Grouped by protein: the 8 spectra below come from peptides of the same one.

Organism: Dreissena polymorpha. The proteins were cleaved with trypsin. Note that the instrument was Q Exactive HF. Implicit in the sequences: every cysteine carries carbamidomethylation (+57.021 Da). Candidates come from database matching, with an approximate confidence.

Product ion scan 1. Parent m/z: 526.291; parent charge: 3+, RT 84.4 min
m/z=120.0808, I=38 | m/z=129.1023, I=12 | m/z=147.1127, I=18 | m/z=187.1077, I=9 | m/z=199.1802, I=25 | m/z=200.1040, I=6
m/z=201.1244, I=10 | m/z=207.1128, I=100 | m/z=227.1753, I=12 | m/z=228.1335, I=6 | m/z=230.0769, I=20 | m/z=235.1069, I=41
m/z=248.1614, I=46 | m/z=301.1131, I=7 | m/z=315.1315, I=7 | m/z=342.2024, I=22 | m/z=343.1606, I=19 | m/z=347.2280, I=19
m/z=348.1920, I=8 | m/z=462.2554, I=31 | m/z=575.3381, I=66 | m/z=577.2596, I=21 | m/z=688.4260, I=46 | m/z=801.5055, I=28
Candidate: SFINDAQLILDVTK
Confidence: 99%
Competing matches: none close
Fragment assignments:
- 207.1128: a2
- 575.3381: y5
- 248.1614: y2
- 688.4260: y6
- 235.1069: b2
- 120.0808: F immonium
- 462.2554: y4
- 801.5055: y7
- 199.1802: internal-LI-CO
- 342.2024: internal-ILD
- 577.2596: b5
- 230.0769: internal-ND
- 343.1606: internal-IND
- 347.2280: y3
- 147.1127: y1
- 227.1753: internal-LI
- 129.1023: y1-H2O
- 201.1244: internal-VT
- 348.1920: b3
- 301.1131: internal-NDA
- 315.1315: internal-DAQ
- 228.1335: internal-IN
- 200.1040: internal-AQ

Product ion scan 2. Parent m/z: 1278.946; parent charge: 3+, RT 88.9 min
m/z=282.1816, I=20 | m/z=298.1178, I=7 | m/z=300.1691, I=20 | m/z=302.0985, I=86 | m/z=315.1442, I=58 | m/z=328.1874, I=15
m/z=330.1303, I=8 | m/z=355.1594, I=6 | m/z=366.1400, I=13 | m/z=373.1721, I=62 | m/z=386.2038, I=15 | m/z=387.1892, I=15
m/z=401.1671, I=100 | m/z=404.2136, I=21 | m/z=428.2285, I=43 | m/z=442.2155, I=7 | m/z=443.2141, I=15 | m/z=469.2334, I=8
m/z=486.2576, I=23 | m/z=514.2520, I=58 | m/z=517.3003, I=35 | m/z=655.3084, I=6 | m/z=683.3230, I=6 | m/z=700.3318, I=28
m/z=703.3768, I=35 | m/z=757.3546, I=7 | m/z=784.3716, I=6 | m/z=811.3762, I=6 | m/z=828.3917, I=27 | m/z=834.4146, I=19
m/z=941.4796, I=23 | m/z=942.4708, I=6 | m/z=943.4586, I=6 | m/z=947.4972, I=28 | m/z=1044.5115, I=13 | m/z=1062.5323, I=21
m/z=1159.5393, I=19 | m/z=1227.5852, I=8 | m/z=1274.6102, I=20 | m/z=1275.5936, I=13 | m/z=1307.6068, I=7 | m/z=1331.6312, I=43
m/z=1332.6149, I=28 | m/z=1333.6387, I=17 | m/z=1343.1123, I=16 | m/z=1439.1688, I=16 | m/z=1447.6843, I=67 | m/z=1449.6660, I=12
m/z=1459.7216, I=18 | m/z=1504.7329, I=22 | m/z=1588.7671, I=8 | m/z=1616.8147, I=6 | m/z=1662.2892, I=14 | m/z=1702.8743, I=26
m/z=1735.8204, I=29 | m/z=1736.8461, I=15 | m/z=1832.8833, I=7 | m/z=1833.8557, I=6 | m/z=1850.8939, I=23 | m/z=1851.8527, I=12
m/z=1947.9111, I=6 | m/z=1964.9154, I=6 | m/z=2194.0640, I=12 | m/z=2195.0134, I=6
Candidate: ADDVIWQIPIACTSATELDFEKGPDDIMWLQEK
Confidence: 99%
Competing matches: none close
Fragment assignments:
- 401.1671: b4
- 302.0985: b3
- 1447.6843: y25^2
- 373.1721: a4
- 514.2520: b5
- 315.1442: internal-WQ
- 428.2285: internal-IWQ
- 1331.6312: y11
- 517.3003: y4
- 703.3768: y5
- 1735.8204: y14
- 947.4972: y7
- 700.3318: b6
- 828.3917: b7
- 486.2576: a5
- 941.4796: b8
- 1062.5323: y8
- 404.2136: y3
- 282.1816: internal-PIA
- 300.1691: internal-IW
- 1274.6102: y10
- 1159.5393: y9-H2O
- 834.4146: y6
- 1459.7216: y12
- 1439.1688: y25-NH3^2
- 387.1892: y3-NH3
- 443.2141: internal-DDVI
- 328.1874: internal-DVI
- 386.2038: y3-H2O
- 1044.5115: y8-H2O
- 2194.0640: y18
- 1588.7671: y13
- 330.1303: internal-DDV
- 442.2155: internal-PIAC
- 1833.8557: y15-NH3

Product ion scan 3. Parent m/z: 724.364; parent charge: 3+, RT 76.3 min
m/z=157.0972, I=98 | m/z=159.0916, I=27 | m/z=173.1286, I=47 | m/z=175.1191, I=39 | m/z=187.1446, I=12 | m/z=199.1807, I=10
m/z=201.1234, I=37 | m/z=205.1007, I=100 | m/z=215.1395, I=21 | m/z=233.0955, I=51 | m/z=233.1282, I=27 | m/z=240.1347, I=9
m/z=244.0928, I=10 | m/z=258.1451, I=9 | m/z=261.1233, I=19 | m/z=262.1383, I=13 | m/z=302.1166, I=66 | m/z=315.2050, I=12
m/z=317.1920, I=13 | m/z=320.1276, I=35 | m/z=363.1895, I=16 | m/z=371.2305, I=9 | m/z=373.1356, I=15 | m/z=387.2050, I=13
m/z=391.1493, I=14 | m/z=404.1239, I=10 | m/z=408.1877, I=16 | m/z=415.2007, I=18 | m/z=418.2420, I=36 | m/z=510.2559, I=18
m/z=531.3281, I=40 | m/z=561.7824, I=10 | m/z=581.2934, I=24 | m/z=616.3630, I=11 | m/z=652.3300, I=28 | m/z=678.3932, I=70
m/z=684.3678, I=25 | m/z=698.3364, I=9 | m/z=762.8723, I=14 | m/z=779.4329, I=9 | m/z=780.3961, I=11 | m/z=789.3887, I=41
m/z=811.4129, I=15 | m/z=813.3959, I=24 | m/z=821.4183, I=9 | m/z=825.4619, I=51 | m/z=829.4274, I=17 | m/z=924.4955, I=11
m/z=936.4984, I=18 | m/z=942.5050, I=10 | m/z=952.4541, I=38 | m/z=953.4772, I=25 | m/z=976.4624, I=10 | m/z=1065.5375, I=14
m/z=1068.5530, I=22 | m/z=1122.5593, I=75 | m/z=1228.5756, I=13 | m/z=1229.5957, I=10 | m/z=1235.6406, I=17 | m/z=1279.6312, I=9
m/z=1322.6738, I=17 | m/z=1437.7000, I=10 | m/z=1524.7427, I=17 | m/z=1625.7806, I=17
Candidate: TMSIITSDSIGLYHAAFTDK
Confidence: 99%
Competing matches: none close
Fragment assignments:
- 205.1007: a2
- 1122.5593: y10
- 302.1166: b3-H2O
- 233.0955: b2
- 173.1286: internal-SI-CO
- 789.3887: y7
- 952.4541: y8
- 201.1234: internal-SI
- 320.1276: b3
- 652.3300: y6
- 813.3959: y15^2
- 581.2934: y5
- 215.1395: internal-IT
- 510.2559: y4
- 415.2007: b4-H2O
- 1625.7806: y15
- 1235.6406: y11
- 1524.7427: y14
- 1322.6738: y12
- 363.1895: y3
- 391.1493: internal-TSDS
- 762.8723: y14^2
- 1065.5375: y9
- 262.1383: y2
- 187.1446: internal-IT-CO
- 561.7824: y10^2
- 1437.7000: y13
- 240.1347: internal-SIG-H2O
- 371.2305: internal-SIGL
- 258.1451: internal-SIG

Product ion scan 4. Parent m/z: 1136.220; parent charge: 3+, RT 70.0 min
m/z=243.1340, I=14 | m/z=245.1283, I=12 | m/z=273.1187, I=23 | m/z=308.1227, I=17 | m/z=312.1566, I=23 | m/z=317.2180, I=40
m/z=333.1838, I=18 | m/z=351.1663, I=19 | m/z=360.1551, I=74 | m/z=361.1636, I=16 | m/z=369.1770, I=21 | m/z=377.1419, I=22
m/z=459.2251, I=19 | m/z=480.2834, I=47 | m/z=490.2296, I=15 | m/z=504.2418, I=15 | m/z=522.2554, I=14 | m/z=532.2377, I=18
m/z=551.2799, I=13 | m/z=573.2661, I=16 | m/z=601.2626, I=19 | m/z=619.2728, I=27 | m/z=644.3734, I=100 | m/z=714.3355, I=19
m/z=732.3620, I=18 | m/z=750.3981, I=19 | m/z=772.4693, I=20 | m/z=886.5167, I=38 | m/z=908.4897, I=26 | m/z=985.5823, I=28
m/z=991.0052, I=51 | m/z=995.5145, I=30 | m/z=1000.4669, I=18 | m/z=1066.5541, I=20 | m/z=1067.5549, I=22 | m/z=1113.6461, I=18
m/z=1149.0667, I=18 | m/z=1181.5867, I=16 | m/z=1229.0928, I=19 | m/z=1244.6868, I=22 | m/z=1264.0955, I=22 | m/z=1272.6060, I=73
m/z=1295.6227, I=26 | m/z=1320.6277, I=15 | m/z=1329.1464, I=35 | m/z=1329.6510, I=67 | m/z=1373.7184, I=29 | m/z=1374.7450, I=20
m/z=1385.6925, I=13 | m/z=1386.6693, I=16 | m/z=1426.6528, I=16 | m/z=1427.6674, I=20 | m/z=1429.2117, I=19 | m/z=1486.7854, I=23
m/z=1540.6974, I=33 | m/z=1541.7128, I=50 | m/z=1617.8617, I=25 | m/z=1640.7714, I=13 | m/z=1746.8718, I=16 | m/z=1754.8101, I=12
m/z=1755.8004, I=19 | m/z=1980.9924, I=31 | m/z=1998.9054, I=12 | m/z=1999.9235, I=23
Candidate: EISGYSIISCSQTPHEMIEMQVNKPLTTGR
Confidence: 99%
Competing matches: none close
Fragment assignments:
- 644.3734: y6
- 1272.6060: y22^2
- 1329.6510: y23^2 iso1
- 991.0052: y17^2
- 886.5167: y8
- 1329.1464: y23^2
- 1980.9924: y17
- 1373.7184: y12
- 985.5823: y9
- 619.2728: b6-H2O
- 1617.8617: y14
- 312.1566: b3-H2O
- 1486.7854: y13
- 1244.6868: y11
- 1264.0955: y22-NH3^2
- 369.1770: b4-H2O
- 1427.6674: b13 iso1
- 772.4693: y7
- 1429.2117: y25^2
- 1229.0928: y21^2
- 732.3620: b7-H2O
- 1149.0667: y20^2
- 532.2377: b5-H2O
- 1113.6461: y10
- 333.1838: y3
- 308.1227: internal-SGY
- 1426.6528: b13
- 1746.8718: y15
- 1320.6277: y23-NH3^2
- 243.1340: b2
- 1385.6925: y24^2

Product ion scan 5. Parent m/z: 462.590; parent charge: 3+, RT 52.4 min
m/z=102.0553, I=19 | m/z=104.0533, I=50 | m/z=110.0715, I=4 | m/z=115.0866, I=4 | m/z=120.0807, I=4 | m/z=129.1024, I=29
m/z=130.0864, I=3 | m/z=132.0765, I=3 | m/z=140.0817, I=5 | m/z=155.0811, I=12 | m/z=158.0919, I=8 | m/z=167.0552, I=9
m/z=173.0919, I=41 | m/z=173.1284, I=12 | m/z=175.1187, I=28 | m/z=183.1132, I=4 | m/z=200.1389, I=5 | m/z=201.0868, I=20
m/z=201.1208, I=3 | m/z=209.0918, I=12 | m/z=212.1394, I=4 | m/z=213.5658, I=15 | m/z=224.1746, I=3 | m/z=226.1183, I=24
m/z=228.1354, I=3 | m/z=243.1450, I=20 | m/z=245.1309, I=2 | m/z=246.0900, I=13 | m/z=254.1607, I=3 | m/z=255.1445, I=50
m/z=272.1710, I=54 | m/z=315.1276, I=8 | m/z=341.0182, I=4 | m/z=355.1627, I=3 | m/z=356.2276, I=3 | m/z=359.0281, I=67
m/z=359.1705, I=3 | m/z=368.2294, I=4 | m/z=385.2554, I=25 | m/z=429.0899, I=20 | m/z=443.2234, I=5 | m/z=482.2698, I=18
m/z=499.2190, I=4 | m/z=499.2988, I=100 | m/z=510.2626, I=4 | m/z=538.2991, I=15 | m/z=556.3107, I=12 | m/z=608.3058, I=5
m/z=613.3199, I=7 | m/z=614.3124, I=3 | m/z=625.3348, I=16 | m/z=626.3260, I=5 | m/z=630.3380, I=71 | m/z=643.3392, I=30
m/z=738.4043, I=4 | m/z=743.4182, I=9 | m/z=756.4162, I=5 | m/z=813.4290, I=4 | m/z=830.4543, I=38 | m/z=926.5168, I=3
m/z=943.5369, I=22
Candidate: AENKISIMNLPR
Confidence: 99%
Competing matches: none close
Fragment assignments:
- 499.2988: y4
- 630.3380: y5
- 272.1710: y2
- 104.0533: M immonium
- 255.1445: y2-NH3
- 173.0919: a2
- 830.4543: y7
- 643.3392: b6
- 175.1187: y1
- 385.2554: y3
- 943.5369: y8
- 243.1450: internal-NK
- 201.0868: b2
- 102.0553: E immonium
- 482.2698: y4-NH3
- 625.3348: b6-H2O
- 538.2991: b5-H2O
- 246.0900: internal-MN
- 556.3107: b5
- 173.1284: internal-IS-CO
- 743.4182: y6
- 158.0919: y1-NH3
- 315.1276: b3
- 756.4162: b7
- 200.1389: internal-NL-CO
- 443.2234: b4
- 368.2294: y3-NH3
- 813.4290: y7-NH3
- 183.1132: internal-IS-H2O
- 356.2276: internal-NKI
- 926.5168: y8-NH3
- 228.1354: internal-NL
- 201.1208: internal-IS
- 254.1607: y2-H2O
- 245.1309: internal-IM

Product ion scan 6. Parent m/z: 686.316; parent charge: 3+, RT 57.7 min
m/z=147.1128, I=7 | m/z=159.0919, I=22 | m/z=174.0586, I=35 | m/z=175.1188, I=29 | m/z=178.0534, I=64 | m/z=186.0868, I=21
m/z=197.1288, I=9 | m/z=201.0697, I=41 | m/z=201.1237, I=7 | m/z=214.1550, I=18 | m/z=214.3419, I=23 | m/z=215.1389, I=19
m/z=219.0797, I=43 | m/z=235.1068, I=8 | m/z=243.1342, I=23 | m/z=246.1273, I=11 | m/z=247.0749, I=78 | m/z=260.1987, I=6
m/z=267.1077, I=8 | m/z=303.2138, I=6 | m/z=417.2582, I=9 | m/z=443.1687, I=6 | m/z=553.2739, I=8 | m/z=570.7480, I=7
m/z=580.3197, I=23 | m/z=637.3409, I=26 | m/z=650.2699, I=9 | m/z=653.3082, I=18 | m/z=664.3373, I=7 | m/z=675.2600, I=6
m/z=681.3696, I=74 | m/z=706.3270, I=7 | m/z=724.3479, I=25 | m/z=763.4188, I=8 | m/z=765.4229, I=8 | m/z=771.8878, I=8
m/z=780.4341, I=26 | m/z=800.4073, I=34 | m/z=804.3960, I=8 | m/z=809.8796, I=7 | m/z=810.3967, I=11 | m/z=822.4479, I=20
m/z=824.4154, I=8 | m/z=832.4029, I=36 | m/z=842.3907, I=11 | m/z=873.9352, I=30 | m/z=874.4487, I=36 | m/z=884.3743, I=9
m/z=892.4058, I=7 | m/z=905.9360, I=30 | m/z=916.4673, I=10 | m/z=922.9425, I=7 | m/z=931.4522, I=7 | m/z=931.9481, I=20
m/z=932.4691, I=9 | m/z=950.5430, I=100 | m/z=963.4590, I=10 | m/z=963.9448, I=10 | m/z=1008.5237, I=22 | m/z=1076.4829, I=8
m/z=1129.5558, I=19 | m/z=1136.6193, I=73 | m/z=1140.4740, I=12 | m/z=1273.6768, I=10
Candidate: MDFGGM[+15.9949]EHWGLVTYNRK
Confidence: 99%
Competing matches: none close
Fragment assignments:
- 950.5430: y8
- 247.0749: b2
- 681.3696: y5
- 1136.6193: y9
- 219.0797: a2
- 832.4029: y14^2
- 800.4073: y14-CH4SO^2
- 905.9360: y15^2
- 873.9352: y15-CH4SO^2
- 780.4341: y6
- 637.3409: y10^2
- 580.3197: y4
- 159.0919: W immonium
- 1273.6768: y10
- 963.4590: y16^2
- 417.2582: y3
- 763.4188: y6-NH3
- 267.1077: internal-EH
- 201.1237: internal-VT
- 147.1128: y1
- 931.4522: y16-CH4SO^2
- 664.3373: y5-NH3
- 303.2138: y2

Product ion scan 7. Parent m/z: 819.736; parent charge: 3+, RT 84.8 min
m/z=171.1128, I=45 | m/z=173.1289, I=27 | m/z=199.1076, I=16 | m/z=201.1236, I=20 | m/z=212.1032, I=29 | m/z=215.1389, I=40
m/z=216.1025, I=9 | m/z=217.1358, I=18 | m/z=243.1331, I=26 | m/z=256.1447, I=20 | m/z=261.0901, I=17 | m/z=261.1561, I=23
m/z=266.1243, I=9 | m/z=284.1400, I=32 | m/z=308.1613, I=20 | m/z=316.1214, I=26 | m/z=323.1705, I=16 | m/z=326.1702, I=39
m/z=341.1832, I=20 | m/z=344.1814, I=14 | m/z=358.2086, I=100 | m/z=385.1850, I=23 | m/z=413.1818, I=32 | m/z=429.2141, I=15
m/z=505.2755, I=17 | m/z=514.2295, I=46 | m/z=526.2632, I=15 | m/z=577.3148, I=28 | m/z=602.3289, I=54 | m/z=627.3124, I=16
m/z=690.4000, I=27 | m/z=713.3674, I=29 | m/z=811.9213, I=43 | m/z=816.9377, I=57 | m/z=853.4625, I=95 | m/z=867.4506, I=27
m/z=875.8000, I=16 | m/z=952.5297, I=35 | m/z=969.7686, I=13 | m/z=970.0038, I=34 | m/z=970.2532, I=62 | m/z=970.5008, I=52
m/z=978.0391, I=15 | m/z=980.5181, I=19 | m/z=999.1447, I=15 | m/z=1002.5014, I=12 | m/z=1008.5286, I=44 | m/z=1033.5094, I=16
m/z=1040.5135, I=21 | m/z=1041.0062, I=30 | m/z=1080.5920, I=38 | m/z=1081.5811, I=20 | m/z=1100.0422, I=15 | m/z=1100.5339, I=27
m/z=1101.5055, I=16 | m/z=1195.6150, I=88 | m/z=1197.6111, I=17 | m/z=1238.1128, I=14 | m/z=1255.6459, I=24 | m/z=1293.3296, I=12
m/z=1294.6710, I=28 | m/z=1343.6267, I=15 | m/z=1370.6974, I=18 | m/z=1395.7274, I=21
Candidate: TPWEIMESLDFQLHQPFPNK
Confidence: 99%
Competing matches: none close
Fragment assignments:
- 358.2086: y3
- 602.3289: y5
- 514.2295: b4
- 171.1128: a2
- 413.1818: internal-PWE
- 713.3674: y6-NH3
- 867.4506: y7
- 1255.6459: y10
- 261.1561: y2
- 385.1850: b3
- 341.1832: y3-NH3
- 980.5181: y8
- 1370.6974: y11
- 505.2755: y4
- 199.1076: b2
- 627.3124: b5
- 526.2632: internal-PWEI
- 429.2141: internal-WEI

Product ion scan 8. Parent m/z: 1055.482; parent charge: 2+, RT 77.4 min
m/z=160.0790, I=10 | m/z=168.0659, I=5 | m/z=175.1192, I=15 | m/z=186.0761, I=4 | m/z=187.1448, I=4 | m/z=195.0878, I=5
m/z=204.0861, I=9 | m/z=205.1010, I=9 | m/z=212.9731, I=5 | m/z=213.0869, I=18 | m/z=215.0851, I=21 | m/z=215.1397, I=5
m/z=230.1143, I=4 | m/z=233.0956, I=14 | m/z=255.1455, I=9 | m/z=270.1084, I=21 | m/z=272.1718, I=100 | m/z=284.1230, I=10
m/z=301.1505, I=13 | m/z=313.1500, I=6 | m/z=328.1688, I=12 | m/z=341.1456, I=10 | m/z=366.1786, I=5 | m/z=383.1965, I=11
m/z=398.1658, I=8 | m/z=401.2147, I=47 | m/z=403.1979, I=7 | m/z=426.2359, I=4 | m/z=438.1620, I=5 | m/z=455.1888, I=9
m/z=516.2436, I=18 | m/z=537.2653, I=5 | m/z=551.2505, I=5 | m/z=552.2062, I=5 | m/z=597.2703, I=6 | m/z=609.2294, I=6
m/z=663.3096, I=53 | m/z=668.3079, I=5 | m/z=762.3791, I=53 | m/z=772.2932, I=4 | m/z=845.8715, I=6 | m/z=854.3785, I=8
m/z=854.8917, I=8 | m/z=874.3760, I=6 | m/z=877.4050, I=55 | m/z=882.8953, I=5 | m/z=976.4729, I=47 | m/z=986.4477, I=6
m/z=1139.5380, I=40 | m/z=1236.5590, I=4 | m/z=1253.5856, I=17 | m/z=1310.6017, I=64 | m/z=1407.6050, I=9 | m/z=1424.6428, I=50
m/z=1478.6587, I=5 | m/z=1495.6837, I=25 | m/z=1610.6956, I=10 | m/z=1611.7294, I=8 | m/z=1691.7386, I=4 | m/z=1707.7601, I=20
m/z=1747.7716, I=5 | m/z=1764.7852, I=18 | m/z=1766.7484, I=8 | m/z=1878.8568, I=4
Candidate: MTLGPDANGNYVDVFDEPR
Confidence: 99%
Competing matches: none close
Fragment assignments:
- 272.1718: y2
- 1310.6017: y11
- 877.4050: y7
- 663.3096: y5
- 762.3791: y6
- 1424.6428: y12
- 976.4729: y8
- 401.2147: y3
- 1139.5380: y9
- 1495.6837: y13
- 215.0851: b2-H2O
- 270.1084: internal-GPD
- 1707.7601: y15
- 1764.7852: y16
- 213.0869: internal-PD
- 516.2436: y4
- 1253.5856: y10
- 175.1192: y1
- 233.0956: b2
- 328.1688: b3-H2O
- 284.1230: internal-PDA
- 1610.6956: y14
- 341.1456: internal-GPDA
- 255.1455: y2-NH3
- 205.1010: a2
- 455.1888: internal-PDANG
- 398.1658: internal-PDAN
- 854.3785: y15^2
- 403.1979: b4
- 845.8715: y15-NH3^2
- 874.3760: y16-NH3^2
- 597.2703: b6-H2O
- 1478.6587: y13-NH3
- 882.8953: y16^2
- 215.1397: internal-TL
- 668.3079: b7-H2O
- 1747.7716: y16-NH3
- 1236.5590: y10-NH3
- 1691.7386: b16-H2O
- 187.1448: internal-TL-CO

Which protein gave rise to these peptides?
Aminopeptidase (DPMN_193970, A0A9D3Y1E4).

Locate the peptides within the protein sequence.
EISGYSIISCSQTPHEMIEMQVNKPLTTGR (184-213), TMSIITSDSIGLYHAAFTDK (221-240), AENKISIMNLPR (281-292), MTLGPDANGNYVDVFDEPR (294-312), SFINDAQLILDVTK (347-360), MDFGGMEHWGLVTYNRK (387-403), ADDVIWQIPIACTSATELDFEKGPDDIMWLQEK (615-647), TPWEIMESLDFQLHQPFPNK (866-885).

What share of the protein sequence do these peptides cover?
17%, that is 165 of 987 residues.